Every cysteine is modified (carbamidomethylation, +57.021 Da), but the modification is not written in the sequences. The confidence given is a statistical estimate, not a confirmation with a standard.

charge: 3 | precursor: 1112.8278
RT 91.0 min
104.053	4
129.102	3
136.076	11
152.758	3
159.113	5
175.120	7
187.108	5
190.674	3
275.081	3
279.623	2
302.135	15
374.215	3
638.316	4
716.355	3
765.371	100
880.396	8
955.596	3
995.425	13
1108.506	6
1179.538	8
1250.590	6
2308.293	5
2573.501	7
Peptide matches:
  SVDLSTALMDVCNEYAADMAALDDPYMQAR (prob. 90%)
Formula: C139H218N36O51S4
Mass error: +4.8 ppm
Matched intensity: 85%
Measured neutral mass: 3335.462 Da
Residues the ladder does not order: S1-V2, L4-M19, P25-M27, Q28-A29
Fragment matches:
* 175.120 = y1
* 374.215 = y3
* 765.371 = y6
* 880.396 = y7
* 995.425 = y8
* 1108.506 = y9
* 1179.538 = y10
* 1250.590 = y11
* 187.108 = b2
* 302.135 = b3
* 159.113 = a2
* 275.081 = internal-CN
* 104.053 = imm(M)
* 136.076 = imm(Y)

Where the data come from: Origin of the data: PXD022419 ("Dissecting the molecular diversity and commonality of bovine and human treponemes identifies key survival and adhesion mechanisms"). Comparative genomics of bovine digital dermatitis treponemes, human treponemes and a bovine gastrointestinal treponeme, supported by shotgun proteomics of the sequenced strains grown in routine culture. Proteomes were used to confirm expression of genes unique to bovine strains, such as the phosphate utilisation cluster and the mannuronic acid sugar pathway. Experimental condition: material: cell pellet. Cleavage enzyme: trypsin. Instrument = Q Exactive.